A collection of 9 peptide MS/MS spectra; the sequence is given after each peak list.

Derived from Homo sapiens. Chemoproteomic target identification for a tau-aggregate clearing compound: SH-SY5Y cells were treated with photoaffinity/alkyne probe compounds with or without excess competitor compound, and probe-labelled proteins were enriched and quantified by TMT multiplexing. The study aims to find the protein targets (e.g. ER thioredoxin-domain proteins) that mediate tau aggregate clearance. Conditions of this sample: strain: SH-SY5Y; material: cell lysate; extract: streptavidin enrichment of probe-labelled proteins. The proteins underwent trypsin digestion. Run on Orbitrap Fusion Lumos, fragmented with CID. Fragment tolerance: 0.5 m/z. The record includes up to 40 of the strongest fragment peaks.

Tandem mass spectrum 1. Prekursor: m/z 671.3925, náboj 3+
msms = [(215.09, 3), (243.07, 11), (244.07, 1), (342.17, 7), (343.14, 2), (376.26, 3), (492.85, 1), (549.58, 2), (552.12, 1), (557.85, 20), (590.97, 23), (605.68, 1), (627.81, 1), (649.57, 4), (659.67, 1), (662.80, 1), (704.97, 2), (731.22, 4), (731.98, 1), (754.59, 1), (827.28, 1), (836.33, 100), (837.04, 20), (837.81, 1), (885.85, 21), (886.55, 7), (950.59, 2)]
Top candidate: IEVPLYSLLEQTHLK[TMT6plex]
Assignment confidence: very high, 99%
Also possible: nothing close
Formula: C91[13C]4H155N20[15N]O26; Precursor mass error: +0.0 ppm; Precursor neutral mass: 2011.156 Da
Ions assigned: a2 215.09; b2 243.07; b3 342.17; y1 376.26; y12^3 557.85; y13^3 590.97; y9^2 649.57; y10^2 731.22; y12^2 836.33; y13^2 885.85

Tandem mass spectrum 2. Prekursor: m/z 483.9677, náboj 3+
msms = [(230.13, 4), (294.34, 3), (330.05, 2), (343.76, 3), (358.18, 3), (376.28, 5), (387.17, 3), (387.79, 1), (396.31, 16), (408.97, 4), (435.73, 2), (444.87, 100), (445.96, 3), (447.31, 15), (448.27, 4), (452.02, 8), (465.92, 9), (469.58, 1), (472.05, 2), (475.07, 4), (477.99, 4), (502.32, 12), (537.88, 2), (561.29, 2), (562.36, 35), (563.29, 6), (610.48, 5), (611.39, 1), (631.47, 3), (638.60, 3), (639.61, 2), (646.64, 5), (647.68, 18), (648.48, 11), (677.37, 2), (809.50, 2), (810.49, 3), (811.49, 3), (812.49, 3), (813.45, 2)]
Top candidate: [TMT6plex]-K[TMT6plex]VSN[Deamidated]DAK[TMT6plex]
Assignment confidence: very high, 99%
Also possible: nothing close
Formula: C55[13C]12H115N12[15N]3O19; Precursor mass error: +0.4 ppm; Precursor neutral mass: 1448.881 Da
Ions assigned: b1^2 294.34; b2^2 343.76; y1 376.28; b4^2 444.87; y2 447.31; y2 isotope 448.27; b5^2 502.32; b6^2 537.88; y3 562.36; y3 isotope 563.29; y4 677.37

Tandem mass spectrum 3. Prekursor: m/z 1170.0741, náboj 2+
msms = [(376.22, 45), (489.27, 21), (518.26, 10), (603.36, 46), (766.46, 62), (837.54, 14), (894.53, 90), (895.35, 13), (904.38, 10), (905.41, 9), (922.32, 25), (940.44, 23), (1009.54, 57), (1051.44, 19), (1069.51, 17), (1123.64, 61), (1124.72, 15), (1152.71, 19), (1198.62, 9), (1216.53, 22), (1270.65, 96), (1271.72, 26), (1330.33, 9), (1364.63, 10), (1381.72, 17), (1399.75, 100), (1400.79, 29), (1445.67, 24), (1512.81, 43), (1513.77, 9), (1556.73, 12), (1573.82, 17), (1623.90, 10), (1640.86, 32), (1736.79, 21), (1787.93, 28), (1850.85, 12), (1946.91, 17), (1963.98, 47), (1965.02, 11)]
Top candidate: SSYDVFQLEFNDGAYNIK[TMT6plex]
Assignment confidence: very high, 99%
Also possible: nothing close
Formula: C104[13C]4H156N23[15N]O34; Precursor mass error: +0.7 ppm; Precursor neutral mass: 2338.134 Da
Ions assigned: y1 376.22; y2 489.27; y3 603.36; y4 766.46; y5 837.54; y6 894.53; y6 isotope 895.35; b8-18 922.32; b8 940.44; y7 1009.54; b9-18 1051.44; b9 1069.51; y8 1123.64; y8 isotope 1124.72; b10-18 1198.62; b10 1216.53; y9 1270.65; y9 isotope 1271.72; y10-18 1381.72; y10 1399.75; y10 isotope 1400.79; b12 1445.67; y11 1512.81; y11 isotope 1513.77; b14-17 1556.73; b14 1573.82; y12-17 1623.90; y12 1640.86; b15 1736.79; y13 1787.93; b16 1850.85; b17-17 1946.91; b17 1963.98; b17 isotope 1965.02

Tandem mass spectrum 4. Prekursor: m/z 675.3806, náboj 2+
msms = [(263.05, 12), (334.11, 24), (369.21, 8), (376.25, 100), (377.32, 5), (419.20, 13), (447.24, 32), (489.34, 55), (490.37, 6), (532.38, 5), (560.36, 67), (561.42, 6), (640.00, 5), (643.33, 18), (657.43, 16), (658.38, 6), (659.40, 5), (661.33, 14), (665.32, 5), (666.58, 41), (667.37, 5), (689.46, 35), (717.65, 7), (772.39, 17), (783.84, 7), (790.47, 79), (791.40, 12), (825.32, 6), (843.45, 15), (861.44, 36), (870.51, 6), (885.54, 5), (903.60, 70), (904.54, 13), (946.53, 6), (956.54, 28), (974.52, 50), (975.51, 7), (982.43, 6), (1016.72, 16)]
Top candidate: M[Oxidation]DAILTEAIK[TMT6plex]
Assignment confidence: very high, 99%
Also possible: nothing close
Formula: C56[13C]4H105N12[15N]O19S; Precursor mass error: -0.6 ppm; Precursor neutral mass: 1348.747 Da
Ions assigned: b2 263.05; b3 334.11; y1 376.25; y1 isotope 377.32; a4 419.20; b4 447.24; y2 489.34; y2 isotope 490.37; a5 532.38; y3 or b5 560.36; b6-18 643.33; b6 661.33; precursor-18^2 666.58; y4 689.46; b7-18 772.39; y5 790.47; y5 isotope 791.40; b8-18 843.45; b8 861.44; y6-18 885.54; y6 903.60; y6 isotope 904.54; a9 946.53; b9-18 956.54; b9 974.52; b9 isotope 975.51; y7 1016.72

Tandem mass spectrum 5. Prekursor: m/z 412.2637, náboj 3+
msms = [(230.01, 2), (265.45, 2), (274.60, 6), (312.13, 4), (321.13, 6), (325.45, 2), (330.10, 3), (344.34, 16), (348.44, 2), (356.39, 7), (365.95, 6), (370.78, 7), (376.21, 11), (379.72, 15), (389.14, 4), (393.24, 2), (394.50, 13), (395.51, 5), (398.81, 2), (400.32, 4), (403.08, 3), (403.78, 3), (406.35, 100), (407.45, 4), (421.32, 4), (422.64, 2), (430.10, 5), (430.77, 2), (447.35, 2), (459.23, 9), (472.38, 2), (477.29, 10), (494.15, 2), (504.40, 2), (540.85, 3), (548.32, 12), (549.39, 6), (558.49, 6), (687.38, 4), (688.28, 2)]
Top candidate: TK[TMT6plex]VEATK[TMT6plex]
Assignment confidence: high, 95%
Also possible: nothing close
Formula: C49[13C]8H101N11[15N]2O16; Precursor mass error: -0.5 ppm; Precursor neutral mass: 1233.769 Da
Ions assigned: b4^2 344.34; y1 376.21; b5^2 or y5-18^2 379.72; precursor-18^3 406.35; b2 459.23; y2 477.29; y3 548.32; y3 isotope 549.39; b4 687.38; b4 isotope 688.28

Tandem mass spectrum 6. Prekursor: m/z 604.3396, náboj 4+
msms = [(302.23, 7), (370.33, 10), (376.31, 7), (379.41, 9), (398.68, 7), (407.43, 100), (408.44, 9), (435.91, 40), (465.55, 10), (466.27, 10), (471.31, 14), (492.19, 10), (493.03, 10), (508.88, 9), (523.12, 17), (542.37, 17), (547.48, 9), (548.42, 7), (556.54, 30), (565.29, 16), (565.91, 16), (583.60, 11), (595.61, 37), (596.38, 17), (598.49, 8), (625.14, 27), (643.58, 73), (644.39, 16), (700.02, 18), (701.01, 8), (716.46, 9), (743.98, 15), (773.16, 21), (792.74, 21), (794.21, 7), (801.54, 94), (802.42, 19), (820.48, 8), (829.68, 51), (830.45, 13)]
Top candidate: K[TMT6plex]LASQGDSISSQLGPIHPPPR
Assignment confidence: very high, 99%
Also possible: nothing close
Formula: C103[13C]4H177N30[15N]O32; Precursor mass error: +0.5 ppm; Precursor neutral mass: 2413.329 Da
Ions assigned: y5^2 302.23; b5^2 379.41; y7^2 407.43; y8^2 435.91; b7^2 465.55; y4 466.27; b2 471.31; b8^2 508.88; b3 542.37; y10^2 556.54; b9^2 565.29; y18^3 625.14; y12^2 643.58; y13^2 700.02; y6 716.46; b13^2 773.16; y16-18^2 820.48; y16^2 829.68

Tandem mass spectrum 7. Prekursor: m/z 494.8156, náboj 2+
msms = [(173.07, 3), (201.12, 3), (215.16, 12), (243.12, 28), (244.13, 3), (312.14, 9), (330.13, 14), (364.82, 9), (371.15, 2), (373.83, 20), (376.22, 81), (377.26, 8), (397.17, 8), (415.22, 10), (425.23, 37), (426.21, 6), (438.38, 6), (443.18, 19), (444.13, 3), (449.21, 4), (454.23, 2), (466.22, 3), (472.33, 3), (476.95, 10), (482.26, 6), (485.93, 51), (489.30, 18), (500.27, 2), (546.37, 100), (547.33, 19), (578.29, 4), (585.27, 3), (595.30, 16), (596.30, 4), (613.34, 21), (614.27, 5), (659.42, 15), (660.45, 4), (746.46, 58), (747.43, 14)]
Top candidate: IESIGLK[TMT6plex]
Assignment confidence: very high, 98%
Also possible: nothing close
Formula: C42[13C]4H82N9[15N]O13; Precursor mass error: -0.1 ppm; Precursor neutral mass: 987.617 Da
Ions assigned: a2 215.16; b2 243.12; b3-18 312.14; b3 330.13; y5-18^2 364.82; y5^2 373.83; y1 376.22; y1 isotope 377.26; a4 415.22; b4-18 425.23; y6^2 438.38; b4 443.18; b4 isotope 444.13; b5-18 482.26; precursor-18^2 485.93; y2 489.30; b5 500.27; y3 546.37; y3 isotope 547.33; b6-18 595.30; b6 613.34; b6 isotope 614.27; y4 659.42; y4 isotope 660.45; y5 746.46; y5 isotope 747.43

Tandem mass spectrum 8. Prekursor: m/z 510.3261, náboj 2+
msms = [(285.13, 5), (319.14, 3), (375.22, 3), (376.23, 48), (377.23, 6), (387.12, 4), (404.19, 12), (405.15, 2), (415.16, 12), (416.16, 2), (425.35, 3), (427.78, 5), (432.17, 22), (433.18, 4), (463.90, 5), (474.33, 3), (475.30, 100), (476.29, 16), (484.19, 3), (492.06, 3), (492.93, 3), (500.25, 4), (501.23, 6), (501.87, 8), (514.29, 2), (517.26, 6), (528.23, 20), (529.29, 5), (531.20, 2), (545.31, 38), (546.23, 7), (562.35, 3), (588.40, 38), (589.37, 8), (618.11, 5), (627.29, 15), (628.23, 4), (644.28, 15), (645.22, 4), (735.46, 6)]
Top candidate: IGNFIVK[TMT6plex]
Assignment confidence: very high, 99%
Also possible: nothing close
Formula: C46[13C]4H83N10[15N]O11; Precursor mass error: -0.2 ppm; Precursor neutral mass: 1018.638 Da
Ions assigned: b3 285.13; y1 376.23; y1 isotope 377.23; a4 404.19; b4-17 415.16; b4-17 isotope 416.16; b4 432.17; b4 isotope 433.18; y2 475.30; y2 isotope 476.29; a5 517.26; b5-17 528.23; b5-17 isotope 529.29; b5 545.31; b5 isotope 546.23; y3 588.40; y3 isotope 589.37; b6-17 627.29; b6-17 isotope 628.23; b6 644.28; b6 isotope 645.22; y4 735.46

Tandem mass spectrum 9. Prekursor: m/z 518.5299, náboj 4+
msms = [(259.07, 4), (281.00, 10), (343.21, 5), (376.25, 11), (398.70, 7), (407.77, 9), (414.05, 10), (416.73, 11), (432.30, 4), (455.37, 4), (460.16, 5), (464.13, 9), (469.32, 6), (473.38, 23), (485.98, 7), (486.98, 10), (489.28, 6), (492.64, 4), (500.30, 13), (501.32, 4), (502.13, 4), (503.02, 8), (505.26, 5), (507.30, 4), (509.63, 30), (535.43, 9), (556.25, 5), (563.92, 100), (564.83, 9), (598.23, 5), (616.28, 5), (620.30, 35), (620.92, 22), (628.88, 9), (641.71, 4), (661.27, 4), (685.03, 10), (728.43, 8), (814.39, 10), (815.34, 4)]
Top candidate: EK[TMT6plex]ESELGDRPLQVGER
Assignment confidence: high, 90%
Also possible: nothing close
Formula: C84[13C]4H148N25[15N]O31; Precursor mass error: -0.2 ppm; Precursor neutral mass: 2070.090 Da
Ions assigned: y10^3 376.25; y11^3 414.05; b5^2 416.73; y4 460.16; b6^2 473.38; y9^2 535.43; y10^2 563.92; b3 616.28; y11^2 620.30; y12^2 685.03; y13^2 728.43; b5-18 814.39